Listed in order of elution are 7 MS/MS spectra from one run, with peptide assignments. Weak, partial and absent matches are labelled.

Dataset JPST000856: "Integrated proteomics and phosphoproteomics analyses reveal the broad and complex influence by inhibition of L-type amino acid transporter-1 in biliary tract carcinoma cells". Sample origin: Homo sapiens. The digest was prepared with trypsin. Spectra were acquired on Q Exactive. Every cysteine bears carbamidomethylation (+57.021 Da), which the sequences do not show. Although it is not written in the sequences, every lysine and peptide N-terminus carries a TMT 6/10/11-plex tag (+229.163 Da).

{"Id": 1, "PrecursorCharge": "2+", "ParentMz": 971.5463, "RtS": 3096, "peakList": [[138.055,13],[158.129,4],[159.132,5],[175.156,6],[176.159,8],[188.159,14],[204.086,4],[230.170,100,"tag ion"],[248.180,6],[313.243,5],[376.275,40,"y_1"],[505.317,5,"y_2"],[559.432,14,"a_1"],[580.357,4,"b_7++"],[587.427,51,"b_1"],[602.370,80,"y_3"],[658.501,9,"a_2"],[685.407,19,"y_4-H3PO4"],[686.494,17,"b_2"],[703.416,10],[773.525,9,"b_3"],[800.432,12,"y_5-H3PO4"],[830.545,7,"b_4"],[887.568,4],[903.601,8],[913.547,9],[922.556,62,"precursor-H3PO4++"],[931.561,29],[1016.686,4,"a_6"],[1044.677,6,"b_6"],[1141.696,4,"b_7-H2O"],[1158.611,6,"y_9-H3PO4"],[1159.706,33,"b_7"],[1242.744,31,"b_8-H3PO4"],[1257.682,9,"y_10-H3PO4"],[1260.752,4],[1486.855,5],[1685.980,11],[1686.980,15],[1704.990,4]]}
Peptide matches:
- KVSGTLDT[+79.9663]PEK | high, 99%
Monoisotopic mass: 1941.0792 Da
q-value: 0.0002

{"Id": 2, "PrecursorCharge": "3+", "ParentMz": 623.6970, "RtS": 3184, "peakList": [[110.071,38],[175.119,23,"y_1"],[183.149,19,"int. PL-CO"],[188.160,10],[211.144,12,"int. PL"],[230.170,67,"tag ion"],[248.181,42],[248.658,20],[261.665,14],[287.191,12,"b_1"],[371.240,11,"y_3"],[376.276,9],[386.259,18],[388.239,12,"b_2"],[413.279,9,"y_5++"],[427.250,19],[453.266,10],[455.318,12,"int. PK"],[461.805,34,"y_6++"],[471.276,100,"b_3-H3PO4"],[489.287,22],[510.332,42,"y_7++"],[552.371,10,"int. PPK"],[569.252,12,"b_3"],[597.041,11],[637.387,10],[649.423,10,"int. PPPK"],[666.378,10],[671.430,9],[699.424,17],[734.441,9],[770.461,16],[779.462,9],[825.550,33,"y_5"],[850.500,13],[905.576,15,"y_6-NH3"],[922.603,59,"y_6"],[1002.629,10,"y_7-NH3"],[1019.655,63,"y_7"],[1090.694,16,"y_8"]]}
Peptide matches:
- GTT[+79.9663]PLAPPPKPVR | high, 98%
Monoisotopic mass: 1868.0691 Da
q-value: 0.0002

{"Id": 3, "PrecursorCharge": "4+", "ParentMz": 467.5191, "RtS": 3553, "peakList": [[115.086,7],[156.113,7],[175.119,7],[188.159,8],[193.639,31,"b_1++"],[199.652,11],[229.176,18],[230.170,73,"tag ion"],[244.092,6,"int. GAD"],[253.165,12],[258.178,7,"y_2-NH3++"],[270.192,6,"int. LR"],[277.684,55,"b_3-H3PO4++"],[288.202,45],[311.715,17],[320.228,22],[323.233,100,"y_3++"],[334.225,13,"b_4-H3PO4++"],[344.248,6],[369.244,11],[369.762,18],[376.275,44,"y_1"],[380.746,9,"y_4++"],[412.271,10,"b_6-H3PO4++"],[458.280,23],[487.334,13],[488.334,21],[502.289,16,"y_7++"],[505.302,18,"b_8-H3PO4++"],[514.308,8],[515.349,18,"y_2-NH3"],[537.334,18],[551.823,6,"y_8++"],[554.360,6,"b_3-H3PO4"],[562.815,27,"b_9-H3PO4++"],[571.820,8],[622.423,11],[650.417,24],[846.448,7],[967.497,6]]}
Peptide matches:
- RVS[+79.9663]LVGADDLRK | high, 99%
Monoisotopic mass: 1866.0494 Da
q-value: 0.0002

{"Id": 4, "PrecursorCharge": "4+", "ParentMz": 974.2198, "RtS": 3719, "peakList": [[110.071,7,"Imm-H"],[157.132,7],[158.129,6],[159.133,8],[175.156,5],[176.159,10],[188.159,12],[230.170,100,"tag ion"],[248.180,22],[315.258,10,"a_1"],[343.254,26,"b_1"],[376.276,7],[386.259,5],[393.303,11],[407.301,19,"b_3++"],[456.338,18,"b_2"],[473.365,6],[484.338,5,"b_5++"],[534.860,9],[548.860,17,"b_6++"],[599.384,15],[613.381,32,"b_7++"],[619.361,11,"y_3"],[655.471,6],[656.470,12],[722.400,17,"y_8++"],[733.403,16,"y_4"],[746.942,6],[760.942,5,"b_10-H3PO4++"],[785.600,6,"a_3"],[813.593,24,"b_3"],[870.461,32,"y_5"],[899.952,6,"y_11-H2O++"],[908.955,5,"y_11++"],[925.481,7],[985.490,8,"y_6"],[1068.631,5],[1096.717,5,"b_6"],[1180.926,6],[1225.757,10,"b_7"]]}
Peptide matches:
- LLKPGEEPS[+79.9663]EY[+79.9663]TDEEDTKDHNKQD | low, 45%
- LLKPGEEPS[+79.9663]EYT[+79.9663]DEEDTKDHNKQD | low, 45%
- LLKPGEEPSEY[+79.9663]T[+79.9663]DEEDTKDHNKQD | very low, 5%
Localization is not certain.

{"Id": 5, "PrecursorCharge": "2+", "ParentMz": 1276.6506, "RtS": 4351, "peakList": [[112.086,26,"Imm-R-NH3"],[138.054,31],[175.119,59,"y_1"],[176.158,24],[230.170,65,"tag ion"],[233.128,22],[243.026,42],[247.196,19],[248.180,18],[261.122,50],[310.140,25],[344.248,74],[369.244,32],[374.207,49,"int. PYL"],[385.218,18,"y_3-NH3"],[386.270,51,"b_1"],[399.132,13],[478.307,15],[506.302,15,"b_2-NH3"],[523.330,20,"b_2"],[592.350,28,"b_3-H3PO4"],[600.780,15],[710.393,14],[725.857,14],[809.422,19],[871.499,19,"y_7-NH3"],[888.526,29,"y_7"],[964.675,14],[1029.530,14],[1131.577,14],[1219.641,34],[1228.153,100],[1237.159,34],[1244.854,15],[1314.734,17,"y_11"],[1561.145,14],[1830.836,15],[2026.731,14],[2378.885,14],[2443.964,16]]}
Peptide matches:
- RHS[+79.9663]YAGEQPETVPYLLLNR | fairly high, 90%
Monoisotopic mass: 2551.2787 Da

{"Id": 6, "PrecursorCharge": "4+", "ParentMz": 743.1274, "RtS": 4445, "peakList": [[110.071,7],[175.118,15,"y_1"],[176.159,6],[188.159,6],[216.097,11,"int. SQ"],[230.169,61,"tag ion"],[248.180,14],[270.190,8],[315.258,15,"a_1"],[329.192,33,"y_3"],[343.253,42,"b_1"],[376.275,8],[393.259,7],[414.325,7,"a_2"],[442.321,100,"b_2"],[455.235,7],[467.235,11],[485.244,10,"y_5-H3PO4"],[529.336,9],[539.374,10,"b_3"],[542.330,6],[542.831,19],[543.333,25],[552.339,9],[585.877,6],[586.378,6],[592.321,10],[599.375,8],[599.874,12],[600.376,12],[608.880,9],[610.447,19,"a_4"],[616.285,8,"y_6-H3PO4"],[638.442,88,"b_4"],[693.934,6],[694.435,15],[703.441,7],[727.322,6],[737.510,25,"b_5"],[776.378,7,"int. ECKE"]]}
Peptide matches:
- IVPVVSQSECKEEALQMSS[+79.9663]PGR | medium, 70%
- IVPVVSQSECKEEALQMS[+79.9663]SPGR | very low, 15%
Localization is not certain.

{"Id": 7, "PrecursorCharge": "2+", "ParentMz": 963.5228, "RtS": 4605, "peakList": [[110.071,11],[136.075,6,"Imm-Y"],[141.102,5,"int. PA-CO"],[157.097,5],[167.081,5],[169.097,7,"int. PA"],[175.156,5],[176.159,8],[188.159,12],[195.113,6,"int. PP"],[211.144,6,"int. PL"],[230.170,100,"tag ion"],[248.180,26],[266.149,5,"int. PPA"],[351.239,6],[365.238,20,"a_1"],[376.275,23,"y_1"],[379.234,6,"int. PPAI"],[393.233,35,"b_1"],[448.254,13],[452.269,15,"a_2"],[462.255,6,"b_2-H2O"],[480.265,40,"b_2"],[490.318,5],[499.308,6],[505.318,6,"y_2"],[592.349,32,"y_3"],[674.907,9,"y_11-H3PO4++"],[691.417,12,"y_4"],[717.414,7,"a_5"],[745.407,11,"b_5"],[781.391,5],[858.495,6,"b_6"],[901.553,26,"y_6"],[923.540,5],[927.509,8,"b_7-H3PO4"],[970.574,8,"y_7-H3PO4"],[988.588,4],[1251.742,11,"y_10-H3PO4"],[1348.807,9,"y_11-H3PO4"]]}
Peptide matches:
- YSPPAIS[+79.9663]PLVSEK | high, 99%
Monoisotopic mass: 1925.0317 Da